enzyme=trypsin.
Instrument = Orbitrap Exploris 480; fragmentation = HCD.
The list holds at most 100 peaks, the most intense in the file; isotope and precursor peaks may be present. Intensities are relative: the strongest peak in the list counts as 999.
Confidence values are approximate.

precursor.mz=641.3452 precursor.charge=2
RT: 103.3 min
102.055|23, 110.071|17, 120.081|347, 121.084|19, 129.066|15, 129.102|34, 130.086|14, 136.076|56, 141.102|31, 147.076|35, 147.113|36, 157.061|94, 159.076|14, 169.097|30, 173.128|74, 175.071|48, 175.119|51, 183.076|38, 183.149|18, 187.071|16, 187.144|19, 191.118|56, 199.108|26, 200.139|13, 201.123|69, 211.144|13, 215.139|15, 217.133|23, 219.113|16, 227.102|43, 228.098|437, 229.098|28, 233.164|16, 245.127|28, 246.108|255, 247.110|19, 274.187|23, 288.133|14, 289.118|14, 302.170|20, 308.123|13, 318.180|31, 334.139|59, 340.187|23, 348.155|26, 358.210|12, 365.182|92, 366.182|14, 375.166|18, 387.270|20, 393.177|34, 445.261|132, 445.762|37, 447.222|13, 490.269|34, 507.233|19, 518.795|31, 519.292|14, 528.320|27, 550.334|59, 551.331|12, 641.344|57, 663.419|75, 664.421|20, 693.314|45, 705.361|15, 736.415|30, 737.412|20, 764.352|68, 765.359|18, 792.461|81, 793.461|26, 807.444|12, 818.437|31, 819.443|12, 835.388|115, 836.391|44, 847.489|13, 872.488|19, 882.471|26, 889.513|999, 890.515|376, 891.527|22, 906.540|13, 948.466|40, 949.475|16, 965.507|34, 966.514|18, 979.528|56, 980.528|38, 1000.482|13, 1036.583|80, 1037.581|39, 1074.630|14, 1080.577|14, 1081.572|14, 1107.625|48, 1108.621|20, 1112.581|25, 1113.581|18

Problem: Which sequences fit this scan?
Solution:
- SSAFPEIYLVR | 0.99

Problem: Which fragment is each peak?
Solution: 889.513: y7, 228.098: b3-H2O, 890.515: y7+i, 120.081: F immonium, 246.108: b3, 445.261: y7(2+), 157.061: b2-H2O, 365.182: a4, 792.461: y6, 1036.583: y8, 663.419: y5, 550.334: y4, 641.344: p(2+), 191.118: int AF-CO, 136.076: Y immonium, 175.119: y1, 1107.625: y9, 175.071: b2, 227.102: int PE, 1037.581: y8+i, 445.762: y7(2+)+i, 147.076: a2, 393.177: b4, 518.795: y8(2+), 229.098: b3-H2O+i, 245.127: int FP, 199.108: int PE-CO, 793.461: y6+i, 340.187: int PEI, 217.133: int FP-CO, 274.187: y2, 102.055: E immonium, 891.527: y7+2i, 1108.621: y9+i, 664.421: y5+i, 387.270: y3, 121.084: F immonium+i, 247.110: b3+i, 872.488: y7-NH3, 375.166: b4-H2O, 219.113: int AF, 519.292: y8(2+)+i, 366.182: a4+i, 159.076: int SA
Probable co-eluting peptide: DAFLAAWC[+57.0215]TAR/2 at m/z 641.31, with 187.071: b2, 334.139: b3, 447.222: b4, 507.233: y4, 693.314: y5, 764.352: y6, 835.388: y7, 948.466: y8